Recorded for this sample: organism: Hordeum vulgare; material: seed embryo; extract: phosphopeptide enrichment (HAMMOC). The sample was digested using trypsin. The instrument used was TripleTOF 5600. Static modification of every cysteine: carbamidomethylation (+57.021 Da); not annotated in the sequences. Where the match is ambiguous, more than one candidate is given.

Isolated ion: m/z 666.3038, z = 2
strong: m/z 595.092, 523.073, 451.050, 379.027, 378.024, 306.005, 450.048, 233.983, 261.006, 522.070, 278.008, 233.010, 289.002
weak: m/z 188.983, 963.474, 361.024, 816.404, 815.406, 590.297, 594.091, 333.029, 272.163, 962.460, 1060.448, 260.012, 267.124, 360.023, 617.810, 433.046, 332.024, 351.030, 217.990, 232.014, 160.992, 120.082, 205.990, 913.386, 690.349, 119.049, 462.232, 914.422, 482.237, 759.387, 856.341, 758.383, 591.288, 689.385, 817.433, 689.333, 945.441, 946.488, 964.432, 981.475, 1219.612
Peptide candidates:
1. TGIFGS[Phospho]VQESAR - fairly high
Modified residues: phosphorylation on S6
Formula: C53H87N16O22P
Calculated monoisotopic mass: 1330.5918 Da
Mass error: +0.9 ppm
Intensity explained: 7%
Bond coverage: 5 of 11
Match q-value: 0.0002
Marked peaks:
815.406: y(8)-H3PO4
590.297: y(5)
272.163: b(3)
962.460: y(9)-H3PO4
1060.448: y(9)
120.082: imm(F)
913.386: y(8)
462.232: y(4)
856.341: y(7)
758.383: y(7)-H3PO4